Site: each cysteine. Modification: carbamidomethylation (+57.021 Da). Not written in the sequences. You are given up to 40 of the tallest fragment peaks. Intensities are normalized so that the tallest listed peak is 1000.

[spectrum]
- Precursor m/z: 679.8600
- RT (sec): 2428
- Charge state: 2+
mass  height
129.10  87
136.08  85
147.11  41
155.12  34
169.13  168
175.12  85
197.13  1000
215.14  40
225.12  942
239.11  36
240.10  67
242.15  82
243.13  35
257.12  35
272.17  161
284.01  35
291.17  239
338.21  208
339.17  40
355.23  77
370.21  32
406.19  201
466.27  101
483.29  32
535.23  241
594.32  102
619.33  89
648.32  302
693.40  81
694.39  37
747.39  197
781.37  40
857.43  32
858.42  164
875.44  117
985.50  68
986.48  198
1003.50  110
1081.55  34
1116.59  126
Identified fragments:
y1: 147.11
y3: 291.17
y4: 406.19
y5: 535.23
y6: 648.32
y7: 747.39
y8: 875.44
y9: 1003.50
y10: 1116.59
b2: 243.13
y1-18: 129.10
y8-18: 857.43
y8-17: 858.42
y9-18: 985.50
y9-17: 986.48
b2-18: 225.12
b3-18: 338.21
b4-18: 466.27
b5-18: 594.32
b6-18: 693.40
a2: 215.14
internal LQ: 242.15
internal QQ: 257.12
internal LQQ: 370.21
Call: [Acetyl]-TVLQQVIEDGSK
Confidence in the match: high
PTMs: acetylation on the N-terminus
Monoisotopic mass: 1357.7089 Da
Bonds covered: 9 of 11
Protein's organism: Homo sapiens
Residues the ladder does not order: T1-V2, G10-S11

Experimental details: The sample under study is from Homo sapiens. Enzyme: trypsin. MS2 fragmentation method: HCD.